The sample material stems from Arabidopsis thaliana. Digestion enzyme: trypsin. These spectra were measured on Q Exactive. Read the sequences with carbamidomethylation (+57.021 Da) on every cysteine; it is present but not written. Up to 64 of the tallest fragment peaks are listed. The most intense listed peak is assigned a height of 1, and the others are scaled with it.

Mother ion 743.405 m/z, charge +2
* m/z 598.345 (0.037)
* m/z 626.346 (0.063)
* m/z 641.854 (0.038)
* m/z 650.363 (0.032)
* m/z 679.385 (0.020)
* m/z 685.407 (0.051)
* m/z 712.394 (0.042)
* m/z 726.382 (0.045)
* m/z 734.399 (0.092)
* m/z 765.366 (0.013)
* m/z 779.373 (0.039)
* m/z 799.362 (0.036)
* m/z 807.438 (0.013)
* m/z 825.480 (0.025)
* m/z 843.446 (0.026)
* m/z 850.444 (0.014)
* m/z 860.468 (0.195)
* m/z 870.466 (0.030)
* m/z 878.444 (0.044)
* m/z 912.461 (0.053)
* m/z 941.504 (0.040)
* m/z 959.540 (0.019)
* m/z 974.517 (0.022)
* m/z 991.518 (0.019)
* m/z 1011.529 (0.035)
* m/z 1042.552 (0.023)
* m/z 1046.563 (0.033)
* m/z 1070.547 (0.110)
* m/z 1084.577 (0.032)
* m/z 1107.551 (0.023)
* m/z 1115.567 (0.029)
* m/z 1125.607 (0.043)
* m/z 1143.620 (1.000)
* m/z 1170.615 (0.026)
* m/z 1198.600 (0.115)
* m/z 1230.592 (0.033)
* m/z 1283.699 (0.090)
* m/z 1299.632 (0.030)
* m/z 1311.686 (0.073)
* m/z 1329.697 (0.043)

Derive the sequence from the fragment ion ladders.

The precursor ion at m/z 743.405 carries charge 2+, so its neutral mass is 1484.795 Da.

y ladder as read from the C-terminus, with water plus a proton (19.018) as the base:
y ion 860.468: +841.450 = a gap, not read here
y ion 959.540: +99.072 = V
y ion 1046.563: +87.023 = S
y ion 1143.620: +97.057 = P
MH+ minus the last y ion: 342.18 = a gap consistent with R + W

The b series goes from the N-terminus, and its starting value is a proton (1.007):
b ion 626.346: +625.339 = a gap, not read here
b ion 870.466: +244.120 = a gap consistent with F + P, or L/I + M
b ion 941.504: +71.038 = A
b ion 1070.547: +129.043 = E
b ion 1198.600: +128.053 = Q
b ion 1311.686: +113.086 = L/I
Step from the final b ion to the whole peptide (MH+ - H2O): 156.11 = R

That gives <gap 342.18>PSV<gap 244.120>AEQLR; these steps do not settle the rest. L stands for leucine or isoleucine, which have the same mass.

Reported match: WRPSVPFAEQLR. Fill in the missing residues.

- WR: calculated 342.180, observed 342.18
- PF: calculated 244.121, observed 244.120
Calculated mass 1484.789 Da; observed 1484.795 Da.

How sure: 0.99
Matched peaks:
a_5 598.345
b_5 626.346
y_11-NH3^2 641.854
y_11^2 650.363
parent-H2O^2 734.399
y_7-NH3 843.446
y_7 860.468
b_7 870.466
b_8 941.504
y_8 959.540
a_9 1042.552
y_9 1046.563
b_9 1070.547
y_10-H2O 1125.607
y_10 1143.620
a_10 1170.615
b_10 1198.600
a_11 1283.699
b_11 1311.686